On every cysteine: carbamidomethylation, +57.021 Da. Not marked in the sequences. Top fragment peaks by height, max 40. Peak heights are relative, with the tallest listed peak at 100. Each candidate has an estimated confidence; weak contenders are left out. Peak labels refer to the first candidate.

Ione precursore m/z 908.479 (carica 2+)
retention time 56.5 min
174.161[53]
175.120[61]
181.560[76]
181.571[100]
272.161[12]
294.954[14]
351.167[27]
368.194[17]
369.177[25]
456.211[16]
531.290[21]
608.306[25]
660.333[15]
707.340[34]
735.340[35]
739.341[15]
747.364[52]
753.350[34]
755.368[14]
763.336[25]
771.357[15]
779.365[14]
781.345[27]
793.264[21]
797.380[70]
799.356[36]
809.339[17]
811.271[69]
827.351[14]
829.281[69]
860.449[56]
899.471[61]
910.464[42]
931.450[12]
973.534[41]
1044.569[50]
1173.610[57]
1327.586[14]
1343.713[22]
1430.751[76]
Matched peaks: y1 at 175.120, y4 at 531.290, y5 at 660.333, y6 at 747.364, y7 at 860.449, y8 at 973.534, y9 at 1044.569, y10 at 1173.610, y11 at 1343.713, y12 at 1430.751, b3-H2O at 368.194, b3-NH3 at 369.177, b4-NH3 at 456.211, p-H2O 2+ at 899.471
Candidates:
1. QSK[+42.0106]SK[+42.0106]EALLSEQLDR | 90%
Modified residues: acetylation on K3 and acetylation on K5; Monoisotopic mass: 1814.9374 Da; Cleavages seen: 10 of 14; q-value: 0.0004; Observed mass: 1814.943 Da; Residues whose order the peaks leave open: Q1-K3, Q12-D14

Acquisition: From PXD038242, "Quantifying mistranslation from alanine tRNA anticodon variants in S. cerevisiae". The sample was taken from Saccharomyces cerevisiae. Proteins were proteolysed with trypsin. MS2 spectra: HCD, acquired on Orbitrap Eclipse.